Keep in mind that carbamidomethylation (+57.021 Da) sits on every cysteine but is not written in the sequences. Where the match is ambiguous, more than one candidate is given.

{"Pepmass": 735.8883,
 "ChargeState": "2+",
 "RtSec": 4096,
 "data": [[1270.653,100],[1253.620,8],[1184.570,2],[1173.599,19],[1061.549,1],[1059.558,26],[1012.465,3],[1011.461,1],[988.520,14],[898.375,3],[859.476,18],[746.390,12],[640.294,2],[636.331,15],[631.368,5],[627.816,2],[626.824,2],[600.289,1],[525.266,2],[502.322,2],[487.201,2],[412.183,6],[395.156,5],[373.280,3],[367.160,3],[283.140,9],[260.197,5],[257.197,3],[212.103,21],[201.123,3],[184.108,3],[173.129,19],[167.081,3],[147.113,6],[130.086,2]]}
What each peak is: y11 = 1270.653, y9 = 1059.558, int. PN = 212.103, a2 = 173.129, y10 = 1173.599, y7 = 859.476, y8 = 988.520, y6 = 746.390, int. PNA = 283.140, y11-NH3 = 1253.620, int. PNAE = 412.183, y1 = 147.113, y5 = 631.368, y2 = 260.197, b2 = 201.123, int. PN-CO = 184.108, y3 = 373.280, y1-NH3 = 130.086, int. PNAEL = 525.266, int. PNAELD = 640.294, int. ELDE = 487.201, y4 = 502.322, y11-H2O^2+ = 626.824
Best candidate: SLPNAELDEELLK (99%)
Molecular formula: C64H107N15O24
Share of listed intensity explained: 87%
Cleavages seen: 11 of 12
Protein match: AT05261p (CG31652, Q58CJ1)

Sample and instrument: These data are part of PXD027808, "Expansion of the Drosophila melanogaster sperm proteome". In terms of species, the sample is from Drosophila melanogaster. Experimental condition: strain: w1118; material: sperm from seminal vesicles; time: 7 days old; medium: cornmeal medium. Digest: trypsin. MS instrument: Q Exactive.